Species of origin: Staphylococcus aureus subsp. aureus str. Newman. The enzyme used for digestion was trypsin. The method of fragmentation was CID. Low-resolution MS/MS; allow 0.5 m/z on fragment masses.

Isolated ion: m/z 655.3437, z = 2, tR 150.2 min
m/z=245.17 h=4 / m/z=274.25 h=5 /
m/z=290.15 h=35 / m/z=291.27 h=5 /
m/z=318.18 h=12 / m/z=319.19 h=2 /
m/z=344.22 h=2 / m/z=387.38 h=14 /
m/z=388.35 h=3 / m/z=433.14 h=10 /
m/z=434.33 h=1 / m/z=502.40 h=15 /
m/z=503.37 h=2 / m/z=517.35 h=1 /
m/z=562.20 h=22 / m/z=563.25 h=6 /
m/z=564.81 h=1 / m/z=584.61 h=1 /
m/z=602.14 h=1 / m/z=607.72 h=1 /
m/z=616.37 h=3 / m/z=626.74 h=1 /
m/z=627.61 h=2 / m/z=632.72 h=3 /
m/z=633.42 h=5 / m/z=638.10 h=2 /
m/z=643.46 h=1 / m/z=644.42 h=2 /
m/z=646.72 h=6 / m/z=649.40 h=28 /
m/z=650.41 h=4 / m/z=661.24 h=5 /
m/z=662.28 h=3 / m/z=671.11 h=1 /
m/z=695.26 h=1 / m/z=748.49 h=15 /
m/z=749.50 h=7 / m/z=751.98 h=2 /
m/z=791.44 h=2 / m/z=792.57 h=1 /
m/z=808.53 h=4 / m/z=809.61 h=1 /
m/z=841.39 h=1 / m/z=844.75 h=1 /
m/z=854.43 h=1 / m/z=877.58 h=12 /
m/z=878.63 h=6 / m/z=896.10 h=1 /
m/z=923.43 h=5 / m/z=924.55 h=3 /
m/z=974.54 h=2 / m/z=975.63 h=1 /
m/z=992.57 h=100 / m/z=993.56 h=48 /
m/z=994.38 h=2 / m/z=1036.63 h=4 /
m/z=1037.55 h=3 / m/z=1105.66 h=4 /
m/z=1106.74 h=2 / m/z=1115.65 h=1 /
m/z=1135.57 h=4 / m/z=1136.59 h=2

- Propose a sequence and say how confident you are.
  [+57.0215]-FIDEVFDIVR [85%]; other [15%]

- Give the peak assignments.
  y2 at 274.25, a2 at 290.15, b2 at 318.18, y3 at 387.38, y3 13C at 388.35, b3 at 433.14, b3 13C at 434.33, y4 at 502.40, y4 13C at 503.37, b4 at 562.20, b4 13C at 563.25, a5 at 633.42, y5 at 649.40, y5 13C at 650.41, b5 at 661.24, b5 13C at 662.28, y6 at 748.49, y6 13C at 749.50, b6-NH3 at 791.44, b6-NH3 13C at 792.57, b6 at 808.53, b6 13C at 809.61, y7 at 877.58, y7 13C at 878.63, b7 at 923.43, b7 13C at 924.55, y8 at 992.57, y8 13C at 993.56, b8 at 1036.63, b8 13C at 1037.55, y9 at 1105.66, y9 13C at 1106.74, b9 at 1135.57, b9 13C at 1136.59

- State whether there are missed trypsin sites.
  The peptide contains none.